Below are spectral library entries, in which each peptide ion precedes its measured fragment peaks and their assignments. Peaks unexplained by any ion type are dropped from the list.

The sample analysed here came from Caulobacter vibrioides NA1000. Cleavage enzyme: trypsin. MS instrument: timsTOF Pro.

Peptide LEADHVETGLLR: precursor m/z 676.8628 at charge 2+
243.1326 3 b2
253.0912 3 DH internal
441.2807 1 y4-17
476.7214 1 b9^2
511.2741 2 y9-18^2
538.2617 9 a5
559.3556 10 y5
566.2521 7 b5
611.3184 4 y11-18^2
620.3193 4 y11^2
620.8186 4 y11^2 M+1
665.3259 9 b6
667.8580 5 precursor-18^2
671.3680 1 y6-17
688.4005 19 y6
787.4672 19 y7
794.3702 2 b7
924.5260 19 y8
952.4455 1 b9
1039.5461 8 y9
1110.5909 25 y10
1178.5991 1 b11
1352.7166 100 precursor
Match confidence: very strong